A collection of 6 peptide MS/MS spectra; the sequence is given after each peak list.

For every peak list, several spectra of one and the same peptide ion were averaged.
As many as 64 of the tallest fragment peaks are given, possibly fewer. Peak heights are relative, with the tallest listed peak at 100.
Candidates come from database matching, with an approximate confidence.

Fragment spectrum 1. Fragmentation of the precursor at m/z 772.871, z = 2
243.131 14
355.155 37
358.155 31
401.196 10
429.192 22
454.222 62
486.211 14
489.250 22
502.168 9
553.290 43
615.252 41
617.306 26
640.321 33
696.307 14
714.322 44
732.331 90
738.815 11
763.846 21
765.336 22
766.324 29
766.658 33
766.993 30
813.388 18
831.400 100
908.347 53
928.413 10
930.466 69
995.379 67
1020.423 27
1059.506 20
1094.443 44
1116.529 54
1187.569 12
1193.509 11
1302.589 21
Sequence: LEDAGEVVDQWQR
Reliability: 0.99
Molecular formula: C66H101N19O24
Calculated mass: 1543.7267 Da
Marked peaks:
831.400 y6
732.331 y5
930.466 y7
1116.529 y9
714.322 b7
615.252 b6
358.155 b3
617.306 y4
489.250 y3
429.192 b4
1302.589 y11
1059.506 y8
813.388 b8
243.131 b2
486.211 b5
696.307 b7-H2O
1187.569 y10
401.196 a4
928.413 b9

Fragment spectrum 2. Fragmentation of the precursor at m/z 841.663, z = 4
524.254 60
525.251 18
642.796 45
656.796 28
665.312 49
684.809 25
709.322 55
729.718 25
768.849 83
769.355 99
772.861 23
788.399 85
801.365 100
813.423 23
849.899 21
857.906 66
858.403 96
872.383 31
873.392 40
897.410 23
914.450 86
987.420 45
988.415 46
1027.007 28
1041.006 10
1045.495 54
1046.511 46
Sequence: KHYYGSHPSINPYGIIPAGPNIDYNAPHDR
Reliability: 0.90
Molecular formula: C153H219N43O44
Calculated mass: 3362.6221 Da
Marked peaks:
801.365 b14(2+)
769.355 y14(2+) M+1
858.403 b15(2+) M+1
914.450 b16(2+)
768.849 y14(2+)
857.906 b15(2+)
524.254 y4
709.322 y6
988.415 y8 M+1
642.796 b11(2+)
987.420 y8
873.392 b7
872.383 y7
1027.007 b19(2+)
684.809 y12(2+)
772.861 b13(2+)
525.251 y4 M+1

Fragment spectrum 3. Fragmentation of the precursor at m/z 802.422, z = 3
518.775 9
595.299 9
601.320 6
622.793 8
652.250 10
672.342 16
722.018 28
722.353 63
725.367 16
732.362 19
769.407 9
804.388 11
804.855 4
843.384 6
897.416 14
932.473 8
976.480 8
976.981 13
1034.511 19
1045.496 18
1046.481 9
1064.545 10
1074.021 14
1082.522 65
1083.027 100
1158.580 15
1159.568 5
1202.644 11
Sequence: IKPDFYEGLLALGQQHFETAK
Reliability: 0.90
Molecular formula: C112H169N27O32
Calculated mass: 2404.2427 Da
Marked peaks:
1083.027 y19(2+) M+1
1082.522 y19(2+)
722.353 y19(3+) M+1
722.018 y19(3+)
732.362 y6
1045.496 y9
672.342 b12-NH3(2+)
1158.580 y10
1074.021 y19-NH3(2+)
897.416 b16-NH3(2+)
976.981 y17(2+) M+1
652.250 internal PDFYE
1046.481 b9-NH3
595.299 y5
976.480 y17(2+)
601.320 b5
843.384 y7-NH3
1159.568 b10-NH3

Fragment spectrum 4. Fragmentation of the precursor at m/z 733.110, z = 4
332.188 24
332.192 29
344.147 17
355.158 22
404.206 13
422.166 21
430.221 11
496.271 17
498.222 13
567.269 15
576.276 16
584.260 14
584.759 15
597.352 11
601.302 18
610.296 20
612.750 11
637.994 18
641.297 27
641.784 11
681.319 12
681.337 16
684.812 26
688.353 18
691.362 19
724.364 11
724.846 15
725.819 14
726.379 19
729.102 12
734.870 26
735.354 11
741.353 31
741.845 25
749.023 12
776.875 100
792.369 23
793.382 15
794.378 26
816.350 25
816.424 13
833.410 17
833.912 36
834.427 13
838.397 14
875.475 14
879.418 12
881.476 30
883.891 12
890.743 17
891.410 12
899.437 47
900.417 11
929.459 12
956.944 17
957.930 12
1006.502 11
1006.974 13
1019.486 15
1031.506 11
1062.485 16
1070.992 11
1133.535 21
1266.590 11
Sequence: LFAAN(deam)GLTQTDMIALSGGHTIGVTHC(cam)DK
Reliability: 0.99
Molecular formula: C125H201N35O42S2
Calculated mass: 2928.4110 Da
Marked peaks:
776.875 y15(2+)
899.437 b9-H2O
741.353 y14(2+)
332.192 b3
641.297 y12(2+)
684.812 y13(2+)
816.350 y7
741.845 y14(2+) M+1
422.166 y3
1133.535 b11
688.353 b7
833.410 y16(2+)
1062.485 y20-NH3(2+)
1006.974 y19(2+)
929.459 y8
900.417 b9-NH3
1070.992 y20(2+)

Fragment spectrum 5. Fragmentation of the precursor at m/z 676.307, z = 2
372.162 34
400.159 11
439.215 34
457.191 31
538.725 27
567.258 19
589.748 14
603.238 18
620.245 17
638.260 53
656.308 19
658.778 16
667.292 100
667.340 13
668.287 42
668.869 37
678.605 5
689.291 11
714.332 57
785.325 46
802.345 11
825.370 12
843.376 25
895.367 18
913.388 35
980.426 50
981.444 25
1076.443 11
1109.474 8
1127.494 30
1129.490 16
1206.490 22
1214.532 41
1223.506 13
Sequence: HSFHEFQYEK
Reliability: 0.99
Molecular formula: C63H82N16O18
Calculated mass: 1350.5993 Da
Marked peaks:
667.292 p-H2O(2+)
714.332 y5
638.260 b5
980.426 y7
785.325 b6
1214.532 y9
913.388 b7
372.162 b3
439.215 y3
457.191 b7(2+)
1127.494 y8
538.725 b8(2+)
981.444 y7 M+1
843.376 y6
567.258 y4
603.238 b9(2+)
895.367 b7-H2O
620.245 b5-H2O
825.370 y6-H2O
1076.443 b8
1109.474 y8-H2O

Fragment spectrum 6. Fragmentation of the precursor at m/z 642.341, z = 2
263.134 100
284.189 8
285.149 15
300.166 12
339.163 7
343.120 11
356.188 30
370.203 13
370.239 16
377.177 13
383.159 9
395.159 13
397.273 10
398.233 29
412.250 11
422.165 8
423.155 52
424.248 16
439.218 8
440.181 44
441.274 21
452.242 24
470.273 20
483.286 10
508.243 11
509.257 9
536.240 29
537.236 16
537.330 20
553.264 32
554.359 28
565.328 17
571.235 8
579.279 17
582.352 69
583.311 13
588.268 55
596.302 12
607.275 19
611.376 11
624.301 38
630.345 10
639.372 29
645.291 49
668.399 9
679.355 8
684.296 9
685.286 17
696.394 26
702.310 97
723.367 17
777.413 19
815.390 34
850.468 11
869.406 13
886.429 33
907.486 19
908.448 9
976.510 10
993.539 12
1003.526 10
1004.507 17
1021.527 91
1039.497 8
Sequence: IGQVAIGGPGGNPF
Reliability: 0.99
Molecular formula: C58H90N16O17
Calculated mass: 1282.6670 Da
Marked peaks:
263.134 y2
702.310 y8
1021.527 b12
582.352 b6
588.268 y6
645.291 y7
815.390 y9
886.429 y10
356.188 internal GQVA
639.372 b7
398.233 b4
554.359 a6
696.394 b8
452.242 b5-NH3
907.486 b11
565.328 b6-NH3
1004.507 b12-NH3
685.286 y8-NH3
370.239 a4
285.149 internal GQV
377.177 y3
869.406 y10-NH3
993.539 a12
850.468 b10
611.376 a7
412.250 internal QVAI
1003.526 b12-H2O
668.399 a8
284.189 internal VAI

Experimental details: The sample comes from Zea mays. Frag. method: CID.